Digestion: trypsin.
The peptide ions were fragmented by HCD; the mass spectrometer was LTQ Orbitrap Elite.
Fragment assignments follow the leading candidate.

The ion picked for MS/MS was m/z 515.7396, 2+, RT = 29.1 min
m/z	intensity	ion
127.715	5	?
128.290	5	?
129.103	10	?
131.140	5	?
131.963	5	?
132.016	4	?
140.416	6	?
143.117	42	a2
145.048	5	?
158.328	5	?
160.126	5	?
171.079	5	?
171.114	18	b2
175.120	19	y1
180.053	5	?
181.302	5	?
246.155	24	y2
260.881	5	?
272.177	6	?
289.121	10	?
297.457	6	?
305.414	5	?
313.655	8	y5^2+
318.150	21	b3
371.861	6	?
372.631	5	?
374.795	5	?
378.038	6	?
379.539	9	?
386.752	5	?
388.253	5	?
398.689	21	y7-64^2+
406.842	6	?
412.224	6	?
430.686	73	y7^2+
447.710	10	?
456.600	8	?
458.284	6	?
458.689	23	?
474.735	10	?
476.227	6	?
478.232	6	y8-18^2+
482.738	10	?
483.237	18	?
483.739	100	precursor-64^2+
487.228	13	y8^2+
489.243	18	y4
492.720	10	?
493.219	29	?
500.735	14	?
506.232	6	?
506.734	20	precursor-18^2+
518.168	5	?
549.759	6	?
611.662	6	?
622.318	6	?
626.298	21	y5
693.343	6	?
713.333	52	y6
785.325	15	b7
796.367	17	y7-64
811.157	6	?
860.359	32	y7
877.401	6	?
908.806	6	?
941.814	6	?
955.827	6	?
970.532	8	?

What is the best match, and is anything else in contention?
GIM[Oxidation]SHNEAR
Estimated confidence: very high, 99%

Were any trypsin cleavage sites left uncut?
Missed cleavages: none.